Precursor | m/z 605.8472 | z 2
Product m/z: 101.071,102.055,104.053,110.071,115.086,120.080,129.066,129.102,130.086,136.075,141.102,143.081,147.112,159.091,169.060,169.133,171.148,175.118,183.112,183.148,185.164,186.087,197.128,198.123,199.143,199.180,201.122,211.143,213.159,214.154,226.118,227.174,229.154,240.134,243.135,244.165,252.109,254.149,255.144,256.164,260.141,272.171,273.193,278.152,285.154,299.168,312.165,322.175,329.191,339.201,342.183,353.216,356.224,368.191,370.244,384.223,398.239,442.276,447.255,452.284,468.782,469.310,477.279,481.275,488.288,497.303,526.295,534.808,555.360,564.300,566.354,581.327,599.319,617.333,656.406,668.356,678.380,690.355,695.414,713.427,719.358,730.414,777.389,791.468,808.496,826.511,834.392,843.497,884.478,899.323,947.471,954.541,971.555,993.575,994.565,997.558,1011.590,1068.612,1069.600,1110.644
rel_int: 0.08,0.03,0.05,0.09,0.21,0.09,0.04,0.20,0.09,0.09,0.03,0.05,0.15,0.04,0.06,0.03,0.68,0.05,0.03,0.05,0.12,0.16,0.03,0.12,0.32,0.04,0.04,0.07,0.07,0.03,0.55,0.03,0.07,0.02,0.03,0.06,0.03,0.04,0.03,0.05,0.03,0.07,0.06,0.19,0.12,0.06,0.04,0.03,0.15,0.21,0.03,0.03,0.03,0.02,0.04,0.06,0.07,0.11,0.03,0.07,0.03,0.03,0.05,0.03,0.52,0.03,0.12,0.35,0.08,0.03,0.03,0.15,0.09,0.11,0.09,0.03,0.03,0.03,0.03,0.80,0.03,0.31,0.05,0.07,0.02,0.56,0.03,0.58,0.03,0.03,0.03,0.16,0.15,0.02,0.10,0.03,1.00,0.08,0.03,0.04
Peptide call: AAPQLLEPIMK
How sure: 99%
Mods: none; Formula: C55H95N13O15S; Monoisotopic mass: 1209.6791 Da; Error: +0.6 ppm
What each peak is: y1 (147.112); y2 (278.152); y4 (488.288); y5 (617.333); y6 (730.414); y7 (843.497); y8 (971.555); y9 (1068.612); y9^2 (534.808); b2 (143.081); b3 (240.134); b4 (368.191); b5 (481.275); y1-H2O (129.102); y1-NH3 (130.086); y2-H2O (260.141); y5-H2O (599.319); y8-H2O^2 (477.279); y9-NH3^2 (526.295); a2 (115.086); internal PQL (339.201); internal PIM (342.183); internal PQLL (452.284); internal PQLLE (581.327); internal PQLLEP (678.380); immonium Q (101.071); immonium E (102.055); immonium M (104.053)

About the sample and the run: The sample is from Vibrio cholerae O1 biovar El Tor str. N16961. Digestion: trypsin. The mass spectrometer used was Q Exactive Plus, with HCD as the fragmentation method.